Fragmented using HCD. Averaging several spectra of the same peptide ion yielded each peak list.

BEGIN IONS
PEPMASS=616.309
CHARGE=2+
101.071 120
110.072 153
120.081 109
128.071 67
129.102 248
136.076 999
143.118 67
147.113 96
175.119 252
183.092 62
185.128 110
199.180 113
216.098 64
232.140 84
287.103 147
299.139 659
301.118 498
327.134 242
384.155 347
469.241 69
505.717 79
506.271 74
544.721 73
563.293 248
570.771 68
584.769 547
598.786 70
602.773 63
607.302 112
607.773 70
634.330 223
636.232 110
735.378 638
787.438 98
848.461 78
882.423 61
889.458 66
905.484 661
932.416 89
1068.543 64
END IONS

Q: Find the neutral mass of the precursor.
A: Multiplying (m/z − 1.00728) by 2 gives a neutral mass of 1230.603 Da.

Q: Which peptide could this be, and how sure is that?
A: {"YYGITAGPAYR": "99%"}

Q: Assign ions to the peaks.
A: 175.119 -> y1 | 506.271 -> y4 | 563.293 -> y5 | 634.330 -> y6 | 735.378 -> y7 | 848.461 -> y8 | 905.484 -> y9 | 1068.543 -> y10 | 327.134 -> b2 | 384.155 -> b3 | 299.139 -> a2 | 607.302 -> precursor-H2O++ | 136.076 -> immonium Y